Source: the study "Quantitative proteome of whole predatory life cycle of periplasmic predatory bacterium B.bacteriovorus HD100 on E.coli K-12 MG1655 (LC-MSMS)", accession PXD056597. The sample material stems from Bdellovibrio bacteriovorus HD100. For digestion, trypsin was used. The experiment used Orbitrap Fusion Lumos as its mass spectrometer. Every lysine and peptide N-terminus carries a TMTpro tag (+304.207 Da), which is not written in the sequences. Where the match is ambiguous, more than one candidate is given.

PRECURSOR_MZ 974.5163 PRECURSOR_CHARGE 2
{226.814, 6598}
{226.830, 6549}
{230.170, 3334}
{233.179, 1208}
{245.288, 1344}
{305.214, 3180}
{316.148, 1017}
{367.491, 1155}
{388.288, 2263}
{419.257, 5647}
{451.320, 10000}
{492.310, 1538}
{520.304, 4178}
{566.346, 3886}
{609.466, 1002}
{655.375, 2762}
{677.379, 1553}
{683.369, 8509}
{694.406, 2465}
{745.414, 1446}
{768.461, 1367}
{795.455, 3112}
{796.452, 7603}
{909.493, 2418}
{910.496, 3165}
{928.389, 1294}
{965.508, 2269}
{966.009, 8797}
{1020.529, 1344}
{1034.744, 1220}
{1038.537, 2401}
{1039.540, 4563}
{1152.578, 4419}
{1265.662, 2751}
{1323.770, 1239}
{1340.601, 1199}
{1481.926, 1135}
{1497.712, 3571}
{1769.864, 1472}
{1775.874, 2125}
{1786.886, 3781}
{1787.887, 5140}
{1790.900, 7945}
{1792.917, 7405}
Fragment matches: 451.320 [y1], 566.346 [y2], 694.406 [y3], 795.455 [y4], 909.493 [y5], 1038.537 [y6], 1152.578 [y7], 1265.662 [y8], 419.257 [b1], 520.304 [b2], 683.369 [b3], 796.452 [b4], 910.496 [b5], 1039.540 [b6], 1497.712 [b10], 677.379 [y3-NH3], 1020.529 [y6-H2O], 492.310 [a2], 655.375 [a3], 768.461 [a4], 965.508 [p-H2O^2], 966.009 [p-NH3^2], 305.214 [whole tag]
Possible sequences:
1) NTYLNENTQDK, probability 99%
Error: -0.7 ppm
Intensity explained: 60%
Bond coverage: 10 of 10
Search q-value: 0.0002
Taxon: Bdellovibrio bacteriovorus
Stretches of unproven order: none